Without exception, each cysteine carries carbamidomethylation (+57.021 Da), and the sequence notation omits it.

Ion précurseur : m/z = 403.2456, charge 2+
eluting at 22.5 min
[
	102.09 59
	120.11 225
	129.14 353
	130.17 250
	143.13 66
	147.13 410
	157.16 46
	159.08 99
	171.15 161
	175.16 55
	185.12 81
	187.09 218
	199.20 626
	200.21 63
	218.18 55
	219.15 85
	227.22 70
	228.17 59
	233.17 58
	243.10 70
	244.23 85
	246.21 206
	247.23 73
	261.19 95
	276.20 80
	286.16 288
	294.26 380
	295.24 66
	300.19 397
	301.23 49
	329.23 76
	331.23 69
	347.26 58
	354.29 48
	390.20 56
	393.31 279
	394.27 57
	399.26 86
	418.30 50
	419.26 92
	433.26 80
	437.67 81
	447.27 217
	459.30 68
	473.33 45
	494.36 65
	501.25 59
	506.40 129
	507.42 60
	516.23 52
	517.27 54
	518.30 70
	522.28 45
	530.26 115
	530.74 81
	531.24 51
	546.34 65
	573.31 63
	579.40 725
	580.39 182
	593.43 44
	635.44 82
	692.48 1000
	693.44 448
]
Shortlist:
1) IGELFVK - 80%
2) LIGEVFK - 20%
Another sequence also explains some of the peaks.
Precursor neutral mass: 804.477 Da
Fragment annotation (best match):
692.48 y6
693.44 y6 isotope
147.13 y1
300.19 b3
129.14 y1-H2O
393.31 y3
120.11 F immonium
246.21 y2
171.15 b2
506.40 y4
635.44 y5
143.13 a2

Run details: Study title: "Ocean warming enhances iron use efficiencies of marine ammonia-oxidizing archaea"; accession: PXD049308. The sample was obtained from Nitrosopumilus maritimus SCM1. Conditions of this sample: strain: SCM1; material: whole cells; medium: trace metal clean medium with 1 mM ammonia. The digesting enzyme was trypsin. The mass spectrometer was Orbitrap Fusion. Fragment tolerance: 0.5 m/z.